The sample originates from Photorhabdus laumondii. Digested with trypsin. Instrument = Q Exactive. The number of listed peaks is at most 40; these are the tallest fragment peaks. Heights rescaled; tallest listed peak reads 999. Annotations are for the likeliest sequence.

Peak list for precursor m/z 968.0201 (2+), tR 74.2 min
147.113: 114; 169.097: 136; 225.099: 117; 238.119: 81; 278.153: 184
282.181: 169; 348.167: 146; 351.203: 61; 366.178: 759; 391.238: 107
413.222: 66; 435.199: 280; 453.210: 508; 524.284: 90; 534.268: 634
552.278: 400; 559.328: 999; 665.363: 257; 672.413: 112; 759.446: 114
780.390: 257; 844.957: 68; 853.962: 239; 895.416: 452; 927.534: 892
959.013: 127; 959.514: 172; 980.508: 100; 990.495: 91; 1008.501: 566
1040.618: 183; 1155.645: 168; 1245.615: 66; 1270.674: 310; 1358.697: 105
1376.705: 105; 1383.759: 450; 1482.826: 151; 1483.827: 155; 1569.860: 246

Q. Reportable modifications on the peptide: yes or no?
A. None to report.

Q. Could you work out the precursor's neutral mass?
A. Take the m/z, subtract 1.00728, multiply what remains by 2, and you get 1934.026 Da.

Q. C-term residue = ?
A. Residue: lysine (K).

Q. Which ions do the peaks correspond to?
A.
147.113  y1
169.097  PA internal
225.099  HS internal
278.153  y2
282.181  IPA internal
348.167  b3-H2O
366.178  b3
391.238  y3
413.222  PALM internal
435.199  b4-H2O
453.210  b4
524.284  a5
534.268  b5-H2O
552.278  b5
559.328  y5
665.363  b6
672.413  y6
759.446  y7
780.390  b7
844.957  y16-H2O²⁺
853.962  y16²⁺
895.416  b8
927.534  y9
959.013  parent-H2O²⁺
959.514  parent-H2O²⁺ iso1
980.508  a9
990.495  b9-H2O
1008.501  b9
1040.618  y10
1155.645  y11
1245.615  b12-H2O
1270.674  y12
1358.697  b13-H2O
1376.705  b13
1383.759  y13
1482.826  y14
1483.827  y14 iso1
1569.860  y15

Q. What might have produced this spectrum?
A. DLHSVLDDIPASLPALMK
Match probability: 0.99
Competing matches: none in contention

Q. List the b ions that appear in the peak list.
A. b3, b4, b5, b6, b7, b8, b9 and b13.

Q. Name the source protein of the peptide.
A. Nucleoside triphosphate pyrophosphohydrolase (mazG, A0A6L9JM52), residues 127 to 144.

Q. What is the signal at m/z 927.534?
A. m/z 927.534 represents y9, namely the last 9 residues (PASLPALMK), charge 1+.